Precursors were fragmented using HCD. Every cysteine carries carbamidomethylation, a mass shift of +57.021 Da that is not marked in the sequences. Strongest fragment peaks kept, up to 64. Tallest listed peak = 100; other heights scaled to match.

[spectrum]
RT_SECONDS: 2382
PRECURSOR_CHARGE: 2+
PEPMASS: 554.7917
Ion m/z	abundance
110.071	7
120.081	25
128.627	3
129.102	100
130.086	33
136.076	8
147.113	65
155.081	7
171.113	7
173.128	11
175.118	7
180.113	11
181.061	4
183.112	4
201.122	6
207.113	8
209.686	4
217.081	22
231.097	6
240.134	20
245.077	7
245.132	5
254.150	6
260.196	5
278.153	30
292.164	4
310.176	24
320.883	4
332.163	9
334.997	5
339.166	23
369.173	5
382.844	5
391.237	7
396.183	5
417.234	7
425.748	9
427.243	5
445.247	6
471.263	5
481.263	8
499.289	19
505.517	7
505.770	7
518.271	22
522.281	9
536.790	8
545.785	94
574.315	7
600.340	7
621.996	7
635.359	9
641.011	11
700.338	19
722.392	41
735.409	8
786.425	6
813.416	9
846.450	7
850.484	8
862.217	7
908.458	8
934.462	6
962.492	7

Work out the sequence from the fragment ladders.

Converting the precursor at m/z 554.7917 (2+) to neutral mass gives 1107.569 Da.

y series read C-terminus first; origin at water plus a proton (19.018):
y1 147.113: +128.095 = K
y2 278.153: +131.040 = M
y3 391.237: +113.084 = L/I
y4 522.281: +131.044 = M
y5 635.359: +113.078 = L/I
y6 722.392: +87.033 = S
y7 850.484: +128.092 = K
Final y -> MH+: 258.09 = tentatively E + E

Combined: {258.09}KSLMLMK. These steps give only the mass of each gap. Read L as L or I.

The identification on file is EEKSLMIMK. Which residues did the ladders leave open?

258.09 = EE (calculated 258.085)
The peptide's calculated mass is 1107.567 Da.

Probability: 0.99
Assignments:
m/z 129.10: y1-H2O
m/z 130.09: y1-NH3
m/z 147.11: y1
m/z 173.13: int(SL-CO)
m/z 183.11: int(SL-H2O)
m/z 201.12: int(SL)
m/z 231.10: a2
m/z 245.13: int(LM)
m/z 278.15: y2
m/z 332.16: int(SLM)
m/z 369.17: b3-H2O
m/z 391.24: y3
m/z 417.23: y7-NH3²⁺
m/z 425.75: y7²⁺
m/z 445.25: int(SLMI)
m/z 481.26: y8-H2O²⁺
m/z 522.28: y4
m/z 545.79: prec-H2O²⁺
m/z 635.36: y5
m/z 700.34: b6-H2O
m/z 722.39: y6
m/z 813.42: b7-H2O
m/z 850.48: y7
m/z 962.49: y8-NH3